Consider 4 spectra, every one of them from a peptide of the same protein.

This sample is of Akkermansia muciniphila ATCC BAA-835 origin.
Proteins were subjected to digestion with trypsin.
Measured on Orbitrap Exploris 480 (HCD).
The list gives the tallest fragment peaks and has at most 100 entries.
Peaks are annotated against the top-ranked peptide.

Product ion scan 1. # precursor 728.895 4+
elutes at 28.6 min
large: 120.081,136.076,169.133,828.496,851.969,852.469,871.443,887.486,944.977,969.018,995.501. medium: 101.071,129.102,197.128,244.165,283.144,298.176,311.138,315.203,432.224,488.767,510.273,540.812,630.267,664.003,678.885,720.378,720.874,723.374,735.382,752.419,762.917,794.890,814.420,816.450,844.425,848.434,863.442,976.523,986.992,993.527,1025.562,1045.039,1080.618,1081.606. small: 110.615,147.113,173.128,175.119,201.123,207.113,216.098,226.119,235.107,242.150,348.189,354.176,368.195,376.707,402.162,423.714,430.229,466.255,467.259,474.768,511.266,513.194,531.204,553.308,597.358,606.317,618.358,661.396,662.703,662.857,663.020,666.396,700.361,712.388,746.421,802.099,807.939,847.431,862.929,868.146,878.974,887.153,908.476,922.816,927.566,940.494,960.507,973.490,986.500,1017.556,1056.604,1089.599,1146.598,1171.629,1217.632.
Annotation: [(147.113, "y1+"), (244.165, "y2+"), (315.203, "y3+"), (430.229, "y4+"), (1080.618, "y10+"), (540.812, "y10++"), (597.358, "y11++"), (678.885, "y12++"), (752.419, "y13++"), (816.450, "y14++"), (851.969, "y15++"), (887.486, "y16++"), (969.018, "y17++"), (1025.562, "y18++"), (1089.599, "y19++"), (868.146, "y23+++"), (311.138, "b2+"), (510.273, "b4+"), (735.382, "b6+"), (368.195, "b6++"), (863.442, "b7+"), (432.224, "b7++"), (976.523, "b8+"), (488.767, "b8++"), (922.816, "b24+++"), (129.102, "y1-H2O+"), (298.176, "y3-NH3+"), (807.939, "y14-NH3++"), (878.974, "y16-NH3++"), (960.507, "y17-NH3++"), (423.714, "b7-NH3++"), (283.144, "a2+"), (354.176, "internal-PQQ"), (467.259, "internal-PQQL"), (101.071, "immonium Q"), (120.081, "immonium F"), (136.076, "immonium Y"), (852.469, "y15++ isotope")]
Leading candidate: FYKAPQQLYAAQFYIPRTPAKDAPK
Probability: 99%

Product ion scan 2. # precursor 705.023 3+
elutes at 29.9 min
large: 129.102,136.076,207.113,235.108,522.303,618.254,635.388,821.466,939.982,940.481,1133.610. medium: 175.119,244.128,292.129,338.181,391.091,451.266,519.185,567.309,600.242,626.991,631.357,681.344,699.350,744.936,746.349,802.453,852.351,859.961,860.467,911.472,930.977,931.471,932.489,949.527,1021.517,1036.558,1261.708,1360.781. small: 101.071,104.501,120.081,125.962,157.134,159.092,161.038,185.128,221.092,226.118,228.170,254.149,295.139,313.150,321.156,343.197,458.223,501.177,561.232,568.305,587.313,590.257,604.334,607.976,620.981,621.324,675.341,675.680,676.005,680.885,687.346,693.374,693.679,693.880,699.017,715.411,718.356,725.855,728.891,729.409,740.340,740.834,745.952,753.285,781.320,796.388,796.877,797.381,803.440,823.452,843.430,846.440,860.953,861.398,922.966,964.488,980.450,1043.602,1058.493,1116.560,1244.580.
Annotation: [(175.119, "y1+"), (338.181, "y2+"), (451.266, "y3+"), (522.303, "y4+"), (635.388, "y5+"), (821.466, "y6+"), (949.527, "y7+"), (1036.558, "y8+"), (1133.610, "y9+"), (567.309, "y9++"), (1261.708, "y10+"), (631.357, "y10++"), (1360.781, "y11+"), (680.885, "y11++"), (744.936, "y12++"), (802.453, "y13++"), (859.961, "y14++"), (911.472, "y15++"), (939.982, "y16++"), (626.991, "y16+++"), (1021.517, "y17++"), (681.344, "y17+++"), (235.108, "b2+"), (292.129, "b3+"), (753.285, "b7+"), (852.351, "b8+"), (980.450, "b9+"), (796.388, "b14++"), (321.156, "y2-NH3+"), (932.489, "y7-NH3+"), (930.977, "y16-H2O++"), (931.471, "y16-NH3++"), (207.113, "a2+"), (699.017, "prec-H2O+++"), (699.350, "prec-NH3+++"), (157.134, "internal-LA-CO"), (161.038, "internal-GC"), (185.128, "internal-LA"), (221.092, "internal-YG"), (228.170, "internal-KV"), (244.128, "internal-DK"), (295.139, "internal-PSQ-H2O"), (313.150, "internal-PSQ"), (343.197, "internal-DKV"), (391.091, "internal-GCDD"), (458.223, "internal-DDKV"), (101.071, "immonium Q"), (136.076, "immonium Y"), (159.092, "immonium W"), (860.467, "y14++ isotope"), (940.481, "y16++ isotope")]
Leading candidate: AYGCDDKVKPSQWLAIYR
Probability: 99%

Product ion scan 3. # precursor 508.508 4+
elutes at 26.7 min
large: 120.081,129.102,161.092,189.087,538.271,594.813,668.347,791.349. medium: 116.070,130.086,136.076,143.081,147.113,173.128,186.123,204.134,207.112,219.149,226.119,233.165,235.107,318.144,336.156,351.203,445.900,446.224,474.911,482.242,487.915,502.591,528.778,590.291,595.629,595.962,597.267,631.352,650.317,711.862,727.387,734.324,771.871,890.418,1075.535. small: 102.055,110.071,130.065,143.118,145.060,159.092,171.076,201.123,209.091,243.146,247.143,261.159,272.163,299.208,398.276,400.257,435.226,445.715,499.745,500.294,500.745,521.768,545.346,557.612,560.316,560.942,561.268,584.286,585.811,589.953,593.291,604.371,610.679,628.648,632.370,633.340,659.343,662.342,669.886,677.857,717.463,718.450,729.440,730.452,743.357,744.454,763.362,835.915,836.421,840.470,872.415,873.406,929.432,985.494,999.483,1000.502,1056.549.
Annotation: [(147.113, "y1+"), (727.387, "y5+"), (840.470, "y6+"), (1056.549, "y8+"), (528.778, "y8++"), (593.291, "y9++"), (650.317, "y10++"), (743.357, "y11++"), (771.871, "y12++"), (835.915, "y13++"), (557.612, "y13+++"), (595.629, "y14+++"), (628.648, "y15+++"), (247.143, "b2+"), (129.102, "y1-H2O+"), (130.086, "y1-NH3+"), (584.286, "y9-H2O++"), (763.362, "y12-NH3++"), (219.149, "a2+"), (102.055, "immonium E"), (120.081, "immonium F"), (136.076, "immonium Y"), (159.092, "immonium W"), (595.962, "y14+++ isotope"), (836.421, "y13++ isotope")]
Leading candidate: FVNKGWNESELNRFYK
Probability: 99%
Likely interfering peptide: TSFIGKVGHDMFGK/3 at m/z 508.59, with b2+ 189.087, y2+ 204.134, b3+ 336.156, y3+ 351.203, y4+ 482.242, y5+ 597.267, y6+ 734.324, y7+ 791.349, y8+ 890.418, y10+ 1075.535

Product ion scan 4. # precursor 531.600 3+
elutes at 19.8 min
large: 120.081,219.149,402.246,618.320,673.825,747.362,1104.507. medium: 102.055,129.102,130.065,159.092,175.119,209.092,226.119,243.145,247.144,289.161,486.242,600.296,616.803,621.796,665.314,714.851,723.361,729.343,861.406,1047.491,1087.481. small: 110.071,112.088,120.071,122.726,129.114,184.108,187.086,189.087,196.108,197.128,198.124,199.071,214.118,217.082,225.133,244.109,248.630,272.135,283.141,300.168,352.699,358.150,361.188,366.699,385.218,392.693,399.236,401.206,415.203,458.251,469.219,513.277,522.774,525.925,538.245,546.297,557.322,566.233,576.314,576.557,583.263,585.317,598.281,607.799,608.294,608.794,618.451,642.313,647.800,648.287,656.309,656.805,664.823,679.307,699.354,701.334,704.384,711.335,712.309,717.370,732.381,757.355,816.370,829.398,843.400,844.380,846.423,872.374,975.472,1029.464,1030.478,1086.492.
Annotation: [(175.119, "y1+"), (289.161, "y2+"), (402.246, "y3+"), (618.320, "y5+"), (747.362, "y6+"), (861.406, "y7+"), (1047.491, "y8+"), (1104.507, "y9+"), (616.803, "y10++"), (673.825, "y11++"), (723.361, "y12++"), (247.144, "b2+"), (361.188, "b3+"), (546.297, "b5+"), (732.381, "b6+"), (366.699, "b6++"), (846.423, "b7+"), (975.472, "b8+"), (272.135, "y2-NH3+"), (385.218, "y3-NH3+"), (513.277, "y4-H2O+"), (843.400, "y7-H2O+"), (844.380, "y7-NH3+"), (1029.464, "y8-H2O+"), (1086.492, "y9-H2O+"), (1087.481, "y9-NH3+"), (607.799, "y10-H2O++"), (608.294, "y10-NH3++"), (664.823, "y11-H2O++"), (665.314, "y11-NH3++"), (714.851, "y12-NH3++"), (829.398, "b7-NH3+"), (415.203, "b7-NH3++"), (219.149, "a2+"), (704.384, "a6+"), (525.925, "prec-NH3+++"), (189.087, "internal-ES-CO"), (199.071, "internal-ES-H2O"), (214.118, "internal-VN"), (217.082, "internal-ES"), (243.145, "internal-NK"), (244.109, "internal-GW"), (300.168, "internal-NKG"), (358.150, "internal-GWN"), (399.236, "internal-VNKG"), (102.055, "immonium E"), (112.088, "immonium R-NH3"), (120.081, "immonium F"), (129.114, "immonium R"), (159.092, "immonium W"), (608.794, "y10-NH3++ isotope")]
Leading candidate: FVNKGWNESELNR
Probability: 99%

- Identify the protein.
  PA14 domain-containing protein (Amuc_1246, B2URI6).

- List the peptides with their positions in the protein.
  FVNKGWNESELNR (180-192), FVNKGWNESELNRFYK (180-195), FYKAPQQLYAAQFYIPRTPAKDAPK (193-217), AYGCDDKVKPSQWLAIYR (218-235).

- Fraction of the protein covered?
  The sequence coverage is 56 of 415 residues, equal to 13%.